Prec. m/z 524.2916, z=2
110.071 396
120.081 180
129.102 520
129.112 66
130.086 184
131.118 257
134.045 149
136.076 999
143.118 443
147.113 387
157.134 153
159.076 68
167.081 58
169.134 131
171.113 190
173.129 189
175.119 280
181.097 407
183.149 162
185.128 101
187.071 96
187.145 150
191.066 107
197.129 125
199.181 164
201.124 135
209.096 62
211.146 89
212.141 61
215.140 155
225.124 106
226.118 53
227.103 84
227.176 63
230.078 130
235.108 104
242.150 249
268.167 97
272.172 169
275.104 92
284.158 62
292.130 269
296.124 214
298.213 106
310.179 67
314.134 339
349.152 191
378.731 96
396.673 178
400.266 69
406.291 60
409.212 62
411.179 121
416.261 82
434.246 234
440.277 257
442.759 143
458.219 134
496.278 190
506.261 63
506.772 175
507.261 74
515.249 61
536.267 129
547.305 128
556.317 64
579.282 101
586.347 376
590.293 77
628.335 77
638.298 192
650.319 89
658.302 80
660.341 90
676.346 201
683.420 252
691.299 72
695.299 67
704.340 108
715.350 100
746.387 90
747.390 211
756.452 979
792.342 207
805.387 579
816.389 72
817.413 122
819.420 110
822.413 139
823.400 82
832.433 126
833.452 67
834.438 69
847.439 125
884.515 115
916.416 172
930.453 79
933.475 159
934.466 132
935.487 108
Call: YQGIWKPR (0.99)
Molecular formula: C50H74N14O11
Monoisotopic mass: 1046.5661 Da
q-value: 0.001
Source protein: Calnexin (Canx, P35564)
Protein positions: 394-401
Precursor neutral mass: 1046.569 Da
Cleavage: one end was not made by the enzyme
Residues whose order the peaks leave open: none
Fragment annotation: y1 (175.119), y2 (272.172), y3 (400.266), y4 (586.347), y6 (756.452), y6++ (378.731), y7 (884.515), y7++ (442.759), b2 (292.130), b3 (349.152), y7-NH3++ (434.246), b2-NH3 (275.104), immonium R (129.112), immonium Y (136.076)

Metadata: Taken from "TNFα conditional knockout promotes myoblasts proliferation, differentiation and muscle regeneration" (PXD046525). The biological material was derived from Mus musculus. Conditions of this sample: material: primary myoblasts; genotype: floxed control (Tnf flox); time: 2 days differentiation; extract: cytoplasmic protein fraction. The protease used was trypsin. Instrument used: Orbitrap Exploris 480. Fragmentation used: HCD.